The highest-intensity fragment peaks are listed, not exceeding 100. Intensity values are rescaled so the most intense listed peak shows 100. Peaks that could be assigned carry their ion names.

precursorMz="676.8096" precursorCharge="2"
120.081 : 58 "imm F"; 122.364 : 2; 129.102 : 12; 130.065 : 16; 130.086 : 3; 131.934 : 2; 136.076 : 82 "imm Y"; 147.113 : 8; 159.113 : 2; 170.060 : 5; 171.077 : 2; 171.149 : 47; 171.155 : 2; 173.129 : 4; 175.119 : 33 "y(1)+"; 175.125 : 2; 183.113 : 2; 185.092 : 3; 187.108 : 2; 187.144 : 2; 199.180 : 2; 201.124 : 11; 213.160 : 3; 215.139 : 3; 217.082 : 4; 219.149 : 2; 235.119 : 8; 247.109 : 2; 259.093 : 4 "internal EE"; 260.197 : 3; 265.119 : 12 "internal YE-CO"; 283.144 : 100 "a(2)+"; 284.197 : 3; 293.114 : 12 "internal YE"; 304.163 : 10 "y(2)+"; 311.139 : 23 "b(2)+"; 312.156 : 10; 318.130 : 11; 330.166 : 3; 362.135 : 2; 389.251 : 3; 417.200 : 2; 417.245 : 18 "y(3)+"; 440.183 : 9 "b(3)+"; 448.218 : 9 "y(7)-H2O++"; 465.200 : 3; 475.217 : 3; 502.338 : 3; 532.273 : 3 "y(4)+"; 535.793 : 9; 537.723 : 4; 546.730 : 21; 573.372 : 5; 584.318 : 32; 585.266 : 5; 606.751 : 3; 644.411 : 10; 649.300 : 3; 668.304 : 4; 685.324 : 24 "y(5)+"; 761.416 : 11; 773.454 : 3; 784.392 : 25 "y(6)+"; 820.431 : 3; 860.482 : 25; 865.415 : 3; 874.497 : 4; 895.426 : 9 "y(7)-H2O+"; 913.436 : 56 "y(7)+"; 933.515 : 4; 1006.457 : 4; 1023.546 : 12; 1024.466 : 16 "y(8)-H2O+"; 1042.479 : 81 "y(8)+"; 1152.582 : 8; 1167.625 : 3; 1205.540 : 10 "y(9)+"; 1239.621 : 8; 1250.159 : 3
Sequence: FYEEVH[Oxidation]DLER, fairly high, 90%
Chemical formula: C60H85N15O21 | Monoisotopic mass: 1351.6044 Da | Explained intensity: 61% | Bond coverage: 9 of 9 | Order taken from the database: none

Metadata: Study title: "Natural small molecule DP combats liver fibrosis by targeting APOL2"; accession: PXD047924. Taxon: Homo sapiens. The study sought the direct protein target of the anti-fibrotic natural diterpenoid DP in the human hepatic stellate cell line LX-2. A photoaffinity probe (DP-PT) was used for labeling in live cells (in situ) or in cell lysates (in vitro), with probe versus no-probe control and probe versus probe plus excess DP competition. Sample conditions: strain: LX-2; material: hepatic stellate cell lysate (in vitro labeling); comparison: 10 µM DP-PT probe versus no-probe control. The enzyme used for digestion was trypsin. MS instrument: Q Exactive | fragmentation: HCD.